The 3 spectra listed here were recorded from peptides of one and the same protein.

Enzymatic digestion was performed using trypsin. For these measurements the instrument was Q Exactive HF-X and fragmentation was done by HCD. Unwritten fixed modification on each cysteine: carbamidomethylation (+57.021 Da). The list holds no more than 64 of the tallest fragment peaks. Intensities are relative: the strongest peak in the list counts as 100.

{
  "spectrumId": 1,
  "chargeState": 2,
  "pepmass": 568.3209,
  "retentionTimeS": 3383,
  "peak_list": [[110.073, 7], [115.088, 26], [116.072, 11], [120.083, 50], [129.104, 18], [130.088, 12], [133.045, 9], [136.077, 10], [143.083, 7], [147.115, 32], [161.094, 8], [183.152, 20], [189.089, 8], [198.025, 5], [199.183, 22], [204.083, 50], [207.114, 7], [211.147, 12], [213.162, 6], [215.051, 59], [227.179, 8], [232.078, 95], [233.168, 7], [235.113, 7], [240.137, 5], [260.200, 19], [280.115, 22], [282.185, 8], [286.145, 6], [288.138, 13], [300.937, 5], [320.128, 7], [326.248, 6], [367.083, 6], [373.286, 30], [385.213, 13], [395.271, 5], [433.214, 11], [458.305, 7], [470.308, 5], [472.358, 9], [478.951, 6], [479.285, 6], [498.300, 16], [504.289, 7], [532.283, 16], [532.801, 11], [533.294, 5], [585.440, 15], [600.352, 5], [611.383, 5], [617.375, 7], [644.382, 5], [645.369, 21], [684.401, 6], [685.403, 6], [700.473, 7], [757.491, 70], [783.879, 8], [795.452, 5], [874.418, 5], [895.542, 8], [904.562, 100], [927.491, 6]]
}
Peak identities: y1 +K = 147.115; y2 +I = 260.200; y3 +L = 373.286; y4 +V = 472.358; y5 +L = 585.440; y6 +D = 700.473; y7 +G = 757.491; y8 +F = 904.562; y9^2+ +C = 532.801; b2 +AC = 232.078; y1-H2O = 129.104; y1-NH3 = 130.088; a2 = 204.083; internal-LI-CO = 199.183; internal-LV = 213.162; internal-LI = 227.179; internal-GDL = 286.145; internal-FGD = 320.128; internal-LVL = 326.248; internal-GDLV = 385.213; internal-FGDL = 433.214; immonium F = 120.083; immonium C(cam) = 133.045
Candidate sequences:
1) ACFGDLVLIK [0.99]

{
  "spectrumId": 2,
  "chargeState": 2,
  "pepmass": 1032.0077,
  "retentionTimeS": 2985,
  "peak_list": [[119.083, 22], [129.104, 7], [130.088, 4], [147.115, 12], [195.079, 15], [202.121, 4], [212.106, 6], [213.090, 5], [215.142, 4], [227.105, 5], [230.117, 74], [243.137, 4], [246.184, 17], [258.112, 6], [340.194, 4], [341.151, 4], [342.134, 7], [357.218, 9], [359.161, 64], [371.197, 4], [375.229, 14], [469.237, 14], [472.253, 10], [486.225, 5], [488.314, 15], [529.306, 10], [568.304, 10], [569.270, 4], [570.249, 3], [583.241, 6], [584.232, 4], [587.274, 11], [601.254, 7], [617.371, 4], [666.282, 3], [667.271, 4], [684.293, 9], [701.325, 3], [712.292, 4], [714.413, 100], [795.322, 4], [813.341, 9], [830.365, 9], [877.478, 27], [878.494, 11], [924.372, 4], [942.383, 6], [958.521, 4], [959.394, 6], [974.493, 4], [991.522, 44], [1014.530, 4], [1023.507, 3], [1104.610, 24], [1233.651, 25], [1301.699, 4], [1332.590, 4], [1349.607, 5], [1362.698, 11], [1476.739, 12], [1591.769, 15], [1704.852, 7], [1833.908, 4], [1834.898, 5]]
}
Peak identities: y1 +K = 147.115; y2 +V = 246.184; y3 +E = 375.229; y4 +L = 488.314; y6 +PE = 714.413; y7 +Y = 877.478; y8 +N = 991.522; y9 +I = 1104.610; y10 +E = 1233.651; y11 +E = 1362.698; y12 +N = 1476.739; y13 +D = 1591.769; y14 +L = 1704.852; y15 +E = 1833.908; b2 +TQ = 230.117; b3 +E = 359.161; b5 +LD = 587.274; b6 +N = 701.325; b7 +E = 830.365; b11 = 1349.607; y1-H2O = 129.104; y1-NH3 = 130.088; y3-H2O = 357.218; y8-NH3 = 974.493; b2-H2O = 212.106; b2-NH3 = 213.090; b3-H2O = 341.151; b3-NH3 = 342.134; b5-H2O = 569.270; b5-NH3 = 570.249; b6-NH3 = 684.293; b7-NH3 = 813.341; b8-NH3 = 942.383; a2 = 202.121; internal-EL-CO = 215.142; internal-PE = 227.105; internal-EL = 243.137; internal-QE = 258.112; internal-PEL = 340.194; internal-QEL = 371.197; internal-PELE = 469.237; internal-QELD = 486.225; internal-PELEV = 568.304; y15 M+1 = 1834.898
Candidate sequences:
1) TQELDNEEINYPELEVK [0.99]

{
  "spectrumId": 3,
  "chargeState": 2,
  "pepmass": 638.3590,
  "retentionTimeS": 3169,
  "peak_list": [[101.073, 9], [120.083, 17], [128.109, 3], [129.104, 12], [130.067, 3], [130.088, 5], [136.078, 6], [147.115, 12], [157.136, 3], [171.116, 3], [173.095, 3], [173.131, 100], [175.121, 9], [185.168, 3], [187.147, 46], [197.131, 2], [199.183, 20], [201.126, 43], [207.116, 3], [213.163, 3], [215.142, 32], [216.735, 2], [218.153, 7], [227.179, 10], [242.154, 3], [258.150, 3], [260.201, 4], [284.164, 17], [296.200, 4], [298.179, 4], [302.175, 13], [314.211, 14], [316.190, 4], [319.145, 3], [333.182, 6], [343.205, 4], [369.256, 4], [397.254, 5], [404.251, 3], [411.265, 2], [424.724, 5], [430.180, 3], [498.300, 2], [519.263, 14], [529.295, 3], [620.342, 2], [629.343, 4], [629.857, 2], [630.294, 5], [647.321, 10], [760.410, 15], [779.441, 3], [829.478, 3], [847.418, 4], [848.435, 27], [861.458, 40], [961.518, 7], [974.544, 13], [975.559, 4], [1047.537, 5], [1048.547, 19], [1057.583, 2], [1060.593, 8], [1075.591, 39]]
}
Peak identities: y1 +K = 147.115; y2 +A = 218.153; y3 +D = 333.182; y4 +W = 519.263; y5 +Q = 647.321; y6 +L = 760.410; y7 +T = 861.458; y8 +I = 974.544; y9 +T = 1075.591; b2 +TV = 201.126; b3 +T = 302.175; y1-H2O = 129.104; y1-NH3 = 130.088; y5-NH3 = 630.294; y9-H2O = 1057.583; y9-H2O^2+ = 529.295; b3-H2O = 284.164; b4-H2O = 397.254; b5-H2O = 498.300; a2 = 173.131; internal-TI-CO = 187.147; internal-TI-H2O = 197.131; internal-TI = 215.142; internal-LQ = 242.154; internal-VTI-H2O = 296.200; internal-TIT-H2O = 298.179; internal-VTI = 314.211; internal-TIT = 316.190; internal-TLQ = 343.205; internal-QWD = 430.180; immonium Q = 101.073
Candidate sequences:
1) TVTITLQWDAK [0.99]

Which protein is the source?
YslB family protein (RAK27_06865, A0AAW9JXZ5, Carnobacterium maltaromaticum).

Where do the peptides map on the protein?
ACFGDLVLIK (70-79), TVTITLQWDAK (136-146), TQELDNEEINYPELEVK (209-225).

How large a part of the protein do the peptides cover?
38 of 354 residues (11%).